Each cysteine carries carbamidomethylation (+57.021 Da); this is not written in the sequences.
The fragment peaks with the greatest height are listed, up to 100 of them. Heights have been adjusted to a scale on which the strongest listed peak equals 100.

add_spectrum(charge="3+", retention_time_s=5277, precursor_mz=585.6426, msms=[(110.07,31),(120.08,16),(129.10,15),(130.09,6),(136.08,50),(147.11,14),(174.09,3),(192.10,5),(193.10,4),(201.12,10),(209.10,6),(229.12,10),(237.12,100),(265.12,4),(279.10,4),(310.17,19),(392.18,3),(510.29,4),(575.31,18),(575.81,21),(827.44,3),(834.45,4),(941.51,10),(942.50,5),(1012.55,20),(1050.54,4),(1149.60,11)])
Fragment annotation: 110.07: immonium H, 120.08: immonium F, 129.10: y(1)-H2O, 130.09: y(1)-NH3, 136.08: immonium Y, 147.11: y(1), 201.12: internal SL, 209.10: internal HA, 229.12: internal DL, 237.12: a(2), 265.12: b(2), 279.10: internal YD, 310.17: y(2), 392.18: internal YDL, 510.29: y(4), 575.31: y(10) 2+, 575.81: y(10) 2+ isotope, 827.44: y(14) 2+, 941.51: y(8), 1012.55: y(9), 1149.60: y(10)
Peptide: TYDLIHANGLFSLYK
Estimated probability: 80%
Competing matches: TYDLIHANGIFSLYK, 20%
Measured neutral mass: 1753.906 Da

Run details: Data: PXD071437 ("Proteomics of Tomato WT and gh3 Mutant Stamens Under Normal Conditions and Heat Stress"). Material from Solanum lycopersicum was analysed. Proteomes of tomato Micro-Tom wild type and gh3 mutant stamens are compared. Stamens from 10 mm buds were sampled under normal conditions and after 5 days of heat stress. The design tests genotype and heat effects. Experimental condition: strain: Micro-Tom; material: stamens from 10 mm floral buds. The sample was digested using trypsin. Note that the instrument was Q Exactive.